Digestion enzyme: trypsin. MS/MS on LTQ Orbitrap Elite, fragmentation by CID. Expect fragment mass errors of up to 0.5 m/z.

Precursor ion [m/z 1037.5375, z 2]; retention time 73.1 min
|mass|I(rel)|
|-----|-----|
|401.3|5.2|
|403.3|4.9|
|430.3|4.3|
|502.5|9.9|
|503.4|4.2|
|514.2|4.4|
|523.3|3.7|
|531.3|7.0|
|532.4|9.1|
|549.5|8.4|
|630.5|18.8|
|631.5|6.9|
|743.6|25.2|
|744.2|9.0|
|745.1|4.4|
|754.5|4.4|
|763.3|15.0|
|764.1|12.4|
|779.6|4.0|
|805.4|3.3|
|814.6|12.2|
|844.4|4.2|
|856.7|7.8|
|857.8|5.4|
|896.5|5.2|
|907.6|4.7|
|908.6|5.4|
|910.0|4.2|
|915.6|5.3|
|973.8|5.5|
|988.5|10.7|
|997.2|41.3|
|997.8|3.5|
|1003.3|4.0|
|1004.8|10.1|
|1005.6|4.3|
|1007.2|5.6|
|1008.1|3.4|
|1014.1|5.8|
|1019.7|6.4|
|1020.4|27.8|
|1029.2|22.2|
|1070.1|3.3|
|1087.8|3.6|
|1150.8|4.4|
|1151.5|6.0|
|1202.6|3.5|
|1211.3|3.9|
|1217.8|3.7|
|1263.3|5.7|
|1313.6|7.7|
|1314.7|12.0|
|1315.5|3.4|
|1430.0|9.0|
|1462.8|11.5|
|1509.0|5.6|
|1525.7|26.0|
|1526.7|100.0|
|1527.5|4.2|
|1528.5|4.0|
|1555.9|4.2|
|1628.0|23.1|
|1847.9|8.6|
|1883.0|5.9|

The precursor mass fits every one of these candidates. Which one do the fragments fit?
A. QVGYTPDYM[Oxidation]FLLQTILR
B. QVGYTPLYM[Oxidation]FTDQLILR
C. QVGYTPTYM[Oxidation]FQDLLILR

Best fit: A
The counts of b and y ions that match are 12 for A, 9 for B and 7 for C.

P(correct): 99%
Annotated peaks: 401.3 is y3 | 430.3 is b4-18 | 502.5 is y4 | 503.4 is y4 M+1 | 531.3 is b5-18 | 532.4 is b5-17 | 549.5 is b5 | 630.5 is y5 | 631.5 is y5 M+1 | 743.6 is y6 | 754.5 is y12-18(2+) | 763.3 is y12(2+) | 856.7 is y7 | 857.8 is y7 M+1 | 896.5 is a8 | 907.6 is b8-17 | 973.8 is y16(2+) | 1150.8 is y9 | 1313.6 is b11-18 | 1314.7 is b11-17 | 1509.0 is y12-17 | 1525.7 is y12 | 1555.9 is b13-17 | 1883.0 is b16-17